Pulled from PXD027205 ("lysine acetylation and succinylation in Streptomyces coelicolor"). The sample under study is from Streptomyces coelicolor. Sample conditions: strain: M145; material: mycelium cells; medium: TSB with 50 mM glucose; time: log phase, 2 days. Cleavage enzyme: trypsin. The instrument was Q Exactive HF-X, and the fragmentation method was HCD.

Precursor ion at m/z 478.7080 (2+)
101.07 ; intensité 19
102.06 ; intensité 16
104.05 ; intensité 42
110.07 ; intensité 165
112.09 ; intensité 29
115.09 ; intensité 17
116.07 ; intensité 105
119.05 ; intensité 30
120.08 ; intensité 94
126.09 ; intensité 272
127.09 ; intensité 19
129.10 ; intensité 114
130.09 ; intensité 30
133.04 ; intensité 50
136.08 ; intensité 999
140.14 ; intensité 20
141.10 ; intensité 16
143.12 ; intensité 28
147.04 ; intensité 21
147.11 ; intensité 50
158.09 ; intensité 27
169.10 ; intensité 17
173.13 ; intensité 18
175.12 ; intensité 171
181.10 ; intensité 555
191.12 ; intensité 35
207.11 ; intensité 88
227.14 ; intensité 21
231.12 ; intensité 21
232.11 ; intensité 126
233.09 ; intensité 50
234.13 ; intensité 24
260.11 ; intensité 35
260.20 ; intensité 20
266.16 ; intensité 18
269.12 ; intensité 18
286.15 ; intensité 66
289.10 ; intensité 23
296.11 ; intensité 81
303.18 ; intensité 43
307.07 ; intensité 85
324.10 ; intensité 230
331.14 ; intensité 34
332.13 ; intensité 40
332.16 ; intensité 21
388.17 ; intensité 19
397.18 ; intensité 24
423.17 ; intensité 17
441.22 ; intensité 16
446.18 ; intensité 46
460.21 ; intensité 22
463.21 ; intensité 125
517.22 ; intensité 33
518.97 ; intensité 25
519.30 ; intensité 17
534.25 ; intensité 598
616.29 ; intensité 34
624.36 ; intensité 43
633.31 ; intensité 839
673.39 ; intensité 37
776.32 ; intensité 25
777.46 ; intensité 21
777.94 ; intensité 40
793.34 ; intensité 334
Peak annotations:
m/z 175.12: y1
m/z 303.18: y2
m/z 463.21: y3
m/z 534.25: y4
m/z 633.31: y5
m/z 793.34: y6
m/z 397.18: y6^2+
m/z 324.10: b2
m/z 423.17: b3
m/z 158.09: y1-NH3
m/z 286.15: y2-NH3
m/z 446.18: y3-NH3
m/z 517.22: y4-NH3
m/z 616.29: y5-NH3
m/z 776.32: y6-NH3
m/z 296.11: a2
m/z 232.11: internal-C[Carbamidomethyl]V-CO
m/z 260.11: internal-C[Carbamidomethyl]V
m/z 289.10: internal-C[Carbamidomethyl]Q
m/z 331.14: internal-C[Carbamidomethyl]VA
m/z 101.07: Imm-Q
m/z 112.09: Imm-R-NH3
m/z 133.04: Imm-C(cam)
m/z 136.08: Imm-Y
Putative peptide: YC[Carbamidomethyl]VAC[Carbamidomethyl]QR (prob. 0.99)
Elemental formula: C38H61N13O12S2; Theoretical neutral mass: 955.4004 Da; Error: +1.1 ppm; Cleavages seen: 6 of 6; Species: Streptomyces coelicolor; Measured neutral mass: 955.401 Da; Residues the ladder does not order: none